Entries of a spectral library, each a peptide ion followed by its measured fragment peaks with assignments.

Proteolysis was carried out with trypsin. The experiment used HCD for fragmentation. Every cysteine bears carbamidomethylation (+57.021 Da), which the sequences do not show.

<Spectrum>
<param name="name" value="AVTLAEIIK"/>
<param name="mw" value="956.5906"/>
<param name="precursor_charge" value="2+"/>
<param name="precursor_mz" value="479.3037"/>
<mz>101.071 110.071 120.081 129.103 130.086 136.077 143.118 147.113 169.133 171.113 173.129 185.130 187.144 197.129 199.181 201.087 201.125 215.139 227.140 243.134 254.151 260.198 272.160 286.176 314.172 314.214 339.240 343.725 367.234 373.282 385.247 387.225 397.211 399.261 415.220 427.256 434.775 435.282 439.254 470.299 470.794 485.261 500.310 502.324 510.297 528.305 573.362 573.477 615.408 641.393 680.401 686.446 744.453 787.493 797.479</mz>
<intensity>21 13 19 48 45 12 999 118 12 300 14 11 266 23 12 63 20 93 12 16 48 119 62 57 135 14 23 12 17 68 13 24 47 23 178 39 30 11 14 19 11 11 37 55 45 102 282 11 13 12 15 149 22 392 31</intensity>
<label>"" "" "" "y1-H2O" "y1-NH3" "" "a2" "y1" "" "b2" "internal VT-CO" "internal LA" "internal TL-CO" "internal TL-H2O" "" "internal AE" "internal VT" "internal TL" "" "internal EI" "b3-H2O" "y2" "b3" "internal TLA" "internal LAE" "" "" "y6^2+" "b4-H2O" "y3" "b4" "" "" "" "internal TLAE" "internal LAEI" "y8-H2O^2+" "" "" "prec-H2O^2+" "prec-NH3^2+" "" "" "y4" "" "" "y5" "" "" "" "b7-H2O" "y6" "" "y7" ""</label>
</Spectrum>
Estimated confidence: 0.99

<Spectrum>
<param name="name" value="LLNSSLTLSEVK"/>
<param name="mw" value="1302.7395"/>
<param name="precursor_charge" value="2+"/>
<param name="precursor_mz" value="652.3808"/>
<mz>136.076 143.118 147.113 159.092 169.134 170.060 171.113 173.129 183.150 185.092 185.165 186.125 187.144 197.129 199.181 200.141 203.103 215.140 227.176 228.136 231.098 244.166 267.111 284.677 298.177 325.189 331.170 345.165 356.146 358.211 396.222 401.708 424.149 435.221 465.211 493.205 499.775 568.347 575.336 590.259 639.381 676.385 689.322 694.358 709.398 768.424 802.409 869.479 873.446 876.504 890.460 892.483 915.493 963.540 982.554 989.528 1060.566 1077.588 1078.578 1095.626 1102.602 1216.641 1217.618 1291.766</mz>
<intensity>328 999 330 100 202 190 501 131 101 111 111 186 372 128 605 99 177 148 255 154 151 480 159 139 147 314 540 312 203 229 114 381 103 112 175 462 146 573 116 97 370 176 352 160 120 304 310 439 94 112 243 206 162 194 94 167 124 408 201 111 105 174 99 242</intensity>
<label>"" "" "y1" "" "" "" "" "" "" "" "" "" "" "" "a2" "" "" "" "b2" "" "" "" "" "" "" "" "" "" "" "" "" "" "" "" "" "" "" "" "y5" "" "" "y6" "" "" "" "" "" "" "" "y8" "" "" "" "y9" "" "" "y10-NH3" "y10" "" "" "" "" "" ""</label>
</Spectrum>
Estimated confidence: 0.99

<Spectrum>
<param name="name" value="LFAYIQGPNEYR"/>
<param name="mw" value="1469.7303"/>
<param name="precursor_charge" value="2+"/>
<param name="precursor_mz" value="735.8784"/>
<mz>151.893 169.135 173.130 175.119 187.144 199.181 202.085 207.114 228.135 233.165 235.108 249.161 261.125 261.160 299.173 332.197 338.183 382.179 433.283 450.236 467.268 468.265 495.262 496.257 587.246 591.847 678.320 680.324 715.249 718.325 719.315 830.298 845.386 846.380 863.404 976.487 1139.552 1173.466 1182.647 1210.588 1245.548</mz>
<intensity>61 76 110 158 80 156 63 187 175 743 193 173 64 926 91 650 205 162 79 71 211 75 141 59 78 80 308 80 87 109 81 112 191 365 999 614 430 167 71 673 78</intensity>
<label>"" "" "" "y1" "" "" "" "internal AY-CO" "" "a2" "internal AY" "" "" "b2" "internal IQG" "b3" "y2" "internal FAY" "" "" "a4" "" "b4" "" "" "" "y5" "" "" "" "" "" "y7-H2O" "y7-NH3" "y7" "y8" "y9" "" "" "y10" ""</label>
</Spectrum>
Estimated confidence: 0.99

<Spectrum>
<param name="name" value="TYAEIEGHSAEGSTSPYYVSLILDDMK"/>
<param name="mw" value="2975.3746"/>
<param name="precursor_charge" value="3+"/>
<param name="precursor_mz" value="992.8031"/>
<mz>215.139 233.129 237.124 243.135 261.124 262.122 265.119 278.154 310.159 336.156 383.175 424.189 465.197 468.263 508.209 525.282 597.307 621.292 625.302 657.322 708.348 710.392 722.349 734.378 764.895 767.409 770.396 778.894 786.383 804.393 820.909 834.412 834.902 835.434 843.416 847.456 880.496 885.961 890.944 891.429 899.956 919.431 934.495 995.525 1033.567 1072.493 1089.525 1107.532 1142.589 1188.525 1196.619 1202.602 1220.591 1265.588 1277.639 1352.626 1359.686 1415.638 1443.702 1456.747 1502.652 1514.762 1520.648 1685.838</mz>
<intensity>90 271 417 214 206 78 229 122 999 96 77 117 112 97 104 110 138 235 84 81 101 423 201 239 127 116 123 168 90 104 91 99 201 122 467 83 201 243 87 89 327 103 499 163 261 82 202 216 122 115 242 131 85 79 497 104 102 81 84 310 160 94 137 147</intensity>
<label>"" "" "a2" "" "y2-NH3" "" "b2" "y2" "" "b3" "" "internal PYY" "b4" "" "y4" "" "" "y5" "" "" "" "" "" "y6" "" "" "" "" "" "" "" "" "" "" "" "y7" "" "" "" "" "" "" "y8" "" "y9" "" "" "" "" "b11" "y10" "" "" "" "" "" "y11" "b26^2+" "" "y12" "b15-H2O" "" "b15" ""</label>
</Spectrum>
Estimated confidence: 0.99

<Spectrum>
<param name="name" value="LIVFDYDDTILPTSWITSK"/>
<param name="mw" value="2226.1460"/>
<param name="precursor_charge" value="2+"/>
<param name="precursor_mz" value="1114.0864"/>
<mz>185.164 199.181 213.162 227.175 255.201 326.247 362.170 444.979 448.280 615.406 634.350 919.489 1032.578 1145.642 1246.702 1361.743 1476.750 1748.297 1754.853</mz>
<intensity>138 458 192 607 110 283 241 115 138 136 212 999 272 206 152 140 180 126 164</intensity>
<label>"internal IV-CO" "a2" "internal IV" "b2" "" "b3" "internal VFD" "" "y4" "" "y5" "y8" "y9" "y10" "y11" "y12" "y13" "" "y15"</label>
</Spectrum>
Estimated confidence: 0.99